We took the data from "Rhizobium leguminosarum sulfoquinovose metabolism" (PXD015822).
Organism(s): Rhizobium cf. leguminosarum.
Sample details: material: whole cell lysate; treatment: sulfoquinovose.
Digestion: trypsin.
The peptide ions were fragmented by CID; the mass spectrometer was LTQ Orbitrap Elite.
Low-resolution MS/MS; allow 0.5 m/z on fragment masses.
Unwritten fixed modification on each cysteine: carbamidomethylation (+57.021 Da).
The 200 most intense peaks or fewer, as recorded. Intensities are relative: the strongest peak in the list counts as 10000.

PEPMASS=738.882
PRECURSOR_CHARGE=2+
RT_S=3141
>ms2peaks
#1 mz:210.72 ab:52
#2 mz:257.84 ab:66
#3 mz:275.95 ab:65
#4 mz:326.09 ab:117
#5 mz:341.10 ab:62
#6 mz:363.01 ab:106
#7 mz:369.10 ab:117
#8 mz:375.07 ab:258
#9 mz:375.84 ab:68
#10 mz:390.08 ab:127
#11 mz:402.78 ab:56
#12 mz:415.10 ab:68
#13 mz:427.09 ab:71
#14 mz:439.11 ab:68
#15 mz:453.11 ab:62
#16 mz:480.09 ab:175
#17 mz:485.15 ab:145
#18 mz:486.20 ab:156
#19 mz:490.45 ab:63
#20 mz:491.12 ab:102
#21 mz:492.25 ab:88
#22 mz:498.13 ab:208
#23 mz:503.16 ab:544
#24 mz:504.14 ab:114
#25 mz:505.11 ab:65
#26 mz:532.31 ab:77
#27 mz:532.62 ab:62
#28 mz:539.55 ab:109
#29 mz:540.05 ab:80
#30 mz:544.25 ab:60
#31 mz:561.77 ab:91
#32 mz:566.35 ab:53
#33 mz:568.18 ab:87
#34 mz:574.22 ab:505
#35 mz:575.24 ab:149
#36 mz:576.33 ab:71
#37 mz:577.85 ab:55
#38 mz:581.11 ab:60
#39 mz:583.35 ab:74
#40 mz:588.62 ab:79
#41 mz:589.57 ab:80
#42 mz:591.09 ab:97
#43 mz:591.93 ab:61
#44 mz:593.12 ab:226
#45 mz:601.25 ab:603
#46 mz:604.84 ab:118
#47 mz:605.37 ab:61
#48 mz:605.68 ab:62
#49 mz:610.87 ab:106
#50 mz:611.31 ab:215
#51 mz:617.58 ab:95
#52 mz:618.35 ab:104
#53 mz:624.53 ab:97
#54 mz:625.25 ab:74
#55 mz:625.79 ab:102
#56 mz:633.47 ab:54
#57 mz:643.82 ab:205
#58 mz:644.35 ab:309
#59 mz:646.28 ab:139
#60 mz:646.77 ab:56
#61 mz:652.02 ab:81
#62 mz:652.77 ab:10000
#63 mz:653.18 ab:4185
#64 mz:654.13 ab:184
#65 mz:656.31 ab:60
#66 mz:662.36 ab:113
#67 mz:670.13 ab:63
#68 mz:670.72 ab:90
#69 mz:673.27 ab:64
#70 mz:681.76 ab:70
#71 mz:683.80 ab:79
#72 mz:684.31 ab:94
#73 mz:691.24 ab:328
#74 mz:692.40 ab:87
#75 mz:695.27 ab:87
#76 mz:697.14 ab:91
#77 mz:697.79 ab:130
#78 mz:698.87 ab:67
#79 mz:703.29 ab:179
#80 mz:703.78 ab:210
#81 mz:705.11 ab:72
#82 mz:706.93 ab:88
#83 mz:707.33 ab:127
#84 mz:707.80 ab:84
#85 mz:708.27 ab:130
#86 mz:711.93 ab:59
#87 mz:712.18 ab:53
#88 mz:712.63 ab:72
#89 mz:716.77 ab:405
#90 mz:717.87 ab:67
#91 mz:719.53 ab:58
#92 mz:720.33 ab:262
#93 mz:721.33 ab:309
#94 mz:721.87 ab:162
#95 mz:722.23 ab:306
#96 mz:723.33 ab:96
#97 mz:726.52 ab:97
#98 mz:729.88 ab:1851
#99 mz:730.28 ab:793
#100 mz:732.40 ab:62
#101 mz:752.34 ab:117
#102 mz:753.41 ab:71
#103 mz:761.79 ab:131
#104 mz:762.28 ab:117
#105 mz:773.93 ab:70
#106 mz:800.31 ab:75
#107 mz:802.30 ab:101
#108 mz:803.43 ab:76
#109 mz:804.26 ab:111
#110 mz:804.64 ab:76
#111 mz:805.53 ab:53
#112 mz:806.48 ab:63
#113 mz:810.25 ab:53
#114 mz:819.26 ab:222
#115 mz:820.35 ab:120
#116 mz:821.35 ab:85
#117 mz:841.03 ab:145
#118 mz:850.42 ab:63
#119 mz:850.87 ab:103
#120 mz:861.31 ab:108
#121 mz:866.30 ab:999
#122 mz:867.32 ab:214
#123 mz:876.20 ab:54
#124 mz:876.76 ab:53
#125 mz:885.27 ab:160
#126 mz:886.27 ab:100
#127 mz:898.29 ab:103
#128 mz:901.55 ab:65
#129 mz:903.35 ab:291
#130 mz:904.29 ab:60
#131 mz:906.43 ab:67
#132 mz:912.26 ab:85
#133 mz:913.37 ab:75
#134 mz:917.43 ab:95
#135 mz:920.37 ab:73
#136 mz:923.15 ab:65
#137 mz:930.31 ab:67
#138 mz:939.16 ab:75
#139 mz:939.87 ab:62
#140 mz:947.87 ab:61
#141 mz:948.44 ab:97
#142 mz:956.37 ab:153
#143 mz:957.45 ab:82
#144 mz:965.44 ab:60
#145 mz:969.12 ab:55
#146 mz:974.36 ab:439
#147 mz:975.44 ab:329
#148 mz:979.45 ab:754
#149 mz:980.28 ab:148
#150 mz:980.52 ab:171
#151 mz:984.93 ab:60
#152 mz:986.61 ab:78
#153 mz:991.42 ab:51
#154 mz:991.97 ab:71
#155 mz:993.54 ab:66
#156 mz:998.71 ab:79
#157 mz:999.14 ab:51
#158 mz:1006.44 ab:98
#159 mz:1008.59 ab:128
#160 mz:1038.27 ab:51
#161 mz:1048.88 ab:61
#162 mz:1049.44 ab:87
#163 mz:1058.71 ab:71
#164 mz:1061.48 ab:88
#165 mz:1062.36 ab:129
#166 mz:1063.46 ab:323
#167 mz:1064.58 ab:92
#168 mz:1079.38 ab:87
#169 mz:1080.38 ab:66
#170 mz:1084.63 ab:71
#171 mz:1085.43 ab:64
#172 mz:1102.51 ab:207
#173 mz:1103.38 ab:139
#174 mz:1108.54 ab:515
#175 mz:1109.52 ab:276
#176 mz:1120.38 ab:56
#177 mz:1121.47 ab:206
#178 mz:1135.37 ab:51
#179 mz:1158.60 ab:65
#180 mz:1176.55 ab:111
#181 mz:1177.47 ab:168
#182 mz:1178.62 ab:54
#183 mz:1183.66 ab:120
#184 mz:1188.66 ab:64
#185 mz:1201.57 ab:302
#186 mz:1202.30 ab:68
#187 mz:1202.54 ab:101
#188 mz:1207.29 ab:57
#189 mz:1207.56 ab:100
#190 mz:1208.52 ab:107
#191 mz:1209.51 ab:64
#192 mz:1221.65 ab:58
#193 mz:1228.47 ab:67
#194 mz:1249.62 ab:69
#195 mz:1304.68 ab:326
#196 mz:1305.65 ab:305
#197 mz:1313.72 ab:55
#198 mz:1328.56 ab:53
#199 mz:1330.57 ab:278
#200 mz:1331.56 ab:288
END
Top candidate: ATPVELEYAQVEK
Est. probability: 99%
Modified residues: none; Theoretical neutral mass: 1475.7508 Da; Matched intensity: 48%; Observed mass: 1475.749 Da
Assignments: 375.07 y3; 498.13 b5; 503.16 y4; 504.14 y4 iso1; 574.22 y5; 575.24 y5 iso1; 611.31 b6; 643.82 y11-H2O(2+); 652.77 y11(2+); 720.33 y6-NH3; 729.88 precursor-H2O(2+); 866.30 y7; 867.32 y7 iso1; 903.35 b8; 904.29 b8 iso1; 974.36 b9; 975.44 b9 iso1; 979.45 y8; 980.28 y8 iso1; 1102.51 b10; 1103.38 b10 iso1; 1108.54 y9; 1109.52 y9 iso1; 1201.57 b11; 1304.68 y11; 1305.65 y11 iso1; 1330.57 b12; 1331.56 b12 iso1